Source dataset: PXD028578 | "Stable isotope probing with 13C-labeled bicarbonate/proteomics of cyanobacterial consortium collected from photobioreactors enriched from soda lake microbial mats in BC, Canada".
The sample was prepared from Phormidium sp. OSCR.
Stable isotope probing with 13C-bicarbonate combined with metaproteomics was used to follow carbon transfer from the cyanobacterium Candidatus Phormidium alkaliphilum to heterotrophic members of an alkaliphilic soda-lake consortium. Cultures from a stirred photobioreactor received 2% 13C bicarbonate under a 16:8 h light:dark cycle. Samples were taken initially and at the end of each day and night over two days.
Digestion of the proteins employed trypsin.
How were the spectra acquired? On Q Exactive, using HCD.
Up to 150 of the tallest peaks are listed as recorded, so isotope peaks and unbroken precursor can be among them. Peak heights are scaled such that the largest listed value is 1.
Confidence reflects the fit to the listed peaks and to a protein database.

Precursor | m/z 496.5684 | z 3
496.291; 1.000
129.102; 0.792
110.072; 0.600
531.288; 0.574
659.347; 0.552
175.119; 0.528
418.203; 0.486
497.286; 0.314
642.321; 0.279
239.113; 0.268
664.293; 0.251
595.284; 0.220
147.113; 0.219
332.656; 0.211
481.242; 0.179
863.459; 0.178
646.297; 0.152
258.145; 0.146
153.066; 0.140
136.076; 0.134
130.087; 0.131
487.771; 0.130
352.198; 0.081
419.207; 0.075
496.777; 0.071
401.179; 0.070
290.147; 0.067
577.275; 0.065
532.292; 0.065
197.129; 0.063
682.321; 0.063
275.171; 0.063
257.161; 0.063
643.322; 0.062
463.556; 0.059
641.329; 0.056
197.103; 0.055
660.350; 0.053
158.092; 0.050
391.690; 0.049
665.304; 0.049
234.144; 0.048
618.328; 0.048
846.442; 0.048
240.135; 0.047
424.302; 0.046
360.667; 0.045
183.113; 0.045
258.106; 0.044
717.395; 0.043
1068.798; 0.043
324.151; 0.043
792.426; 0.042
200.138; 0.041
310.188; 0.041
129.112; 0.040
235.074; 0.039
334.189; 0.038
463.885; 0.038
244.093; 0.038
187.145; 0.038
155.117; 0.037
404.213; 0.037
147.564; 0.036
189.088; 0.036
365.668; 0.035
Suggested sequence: HTIENSM[Oxidation]QLQDR (0.99)
Matched intensity: 49%
Bond coverage: 10 of 11
Neutral mass: 1486.683 Da
Order not shown by the fragments: H1-T2
Peaks accounted for:
  110.07 imm(H)
  129.11 imm(R)
  158.09 y1-NH3
  175.12 y1
  235.07 int(SM[Oxidation])
  239.11 b2
  244.09 int(EN)
  290.15 y2
  332.66 b6-H2O(2+)
  334.19 b3-H2O
  352.20 b3
  401.18 y3-NH3
  418.20 y3
  419.21 y3+i
  481.24 b4
  531.29 y4
  532.29 y4+i
  577.28 b5-H2O
  595.28 b5
  641.33 y5-H2O
  642.32 y5-NH3
  643.32 y5-NH3+i
  659.35 y5
  660.35 y5+i
  682.32 b6